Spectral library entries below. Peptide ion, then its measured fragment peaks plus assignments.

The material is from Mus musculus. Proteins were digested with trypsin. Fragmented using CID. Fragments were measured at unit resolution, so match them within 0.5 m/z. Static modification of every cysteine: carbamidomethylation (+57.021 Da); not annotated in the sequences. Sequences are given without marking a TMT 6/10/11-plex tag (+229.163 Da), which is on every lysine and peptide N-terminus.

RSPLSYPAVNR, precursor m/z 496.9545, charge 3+
    1017.29 ... 2%
    1016.24 ... 4%
    933.25 ... 5%
    916.27 ... 4%
    905.07 ... 2%
    807.06 ... 3%
    806.12 ... 7%
    770.20 ... 4% = b5
    753.16 ... 7%
    752.12 ... 2%
    735.19 ... 5%
    719.21 ... 6% = y6
    705.92 ... 3%
    668.12 ... 7%
    667.17 ... 15%
    666.37 ... 19% = b4-NH3
    665.43 ... 2%
    658.37 ... 15%
    657.62 ... 29% = b10++
    649.13 ... 2%
    643.95 ... 2%
    636.09 ... 4%
    609.40 ... 2%
    600.78 ... 24% = b9++
    586.68 ... 8%
    565.53 ... 2%
    562.06 ... 3%
    559.55 ... 2%
    558.45 ... 3%
    557.25 ... 16% = y5 isotope
    556.08 ... 52% = y5
    551.32 ... 27% = b8++
    539.20 ... 3%
    536.96 ... 2%
    529.05 ... 5%
    519.98 ... 2%
    515.72 ... 5%
    508.84 ... 5%
    491.15 ... 100% = parent-H2O+++
    490.33 ... 2%
    489.47 ... 3%
    487.96 ... 29%
    486.85 ... 17%
    485.17 ... 21%
    484.15 ... 4%
    483.13 ... 3%
    482.31 ... 6%
    481.43 ... 8%
    479.77 ... 5%
    478.84 ... 12%
    477.03 ... 5%
    475.78 ... 25%
    473.22 ... 5% = b2
    472.26 ... 3%
    470.52 ... 33%
    469.30 ... 3%
    467.35 ... 41% = b6++
    466.44 ... 8%
    465.34 ... 11%
    464.52 ... 10%
    463.14 ... 2%
    462.00 ... 8%
    461.02 ... 4%
    460.01 ... 3%
    459.09 ... 13% = y4
    457.99 ... 6%
    456.11 ... 7%
    454.94 ... 3%
    453.29 ... 24%
    452.10 ... 2%
    447.22 ... 3%
    444.39 ... 6%
    437.28 ... 2%
    435.71 ... 3%
    433.29 ... 5%
    431.91 ... 2%
    400.13 ... 4%
    388.17 ... 5% = y3
    385.81 ... 14% = b5++
    377.76 ... 2%
    376.99 ... 4%
    376.09 ... 9%
    374.99 ... 2%
    374.13 ... 2%
    371.84 ... 2%
    368.18 ... 3%
    360.16 ... 2%
    355.20 ... 5%
    342.04 ... 5%
    328.36 ... 11%
    289.21 ... 2%
    288.04 ... 5%
    278.74 ... 20% = y5++
    272.08 ... 3%
    263.18 ... 4%
    237.08 ... 5%
    230.13 ... 3%
    223.09 ... 7%
    193.78 ... 3%
    175.06 ... 6% = y1
Chance of being right: 0.99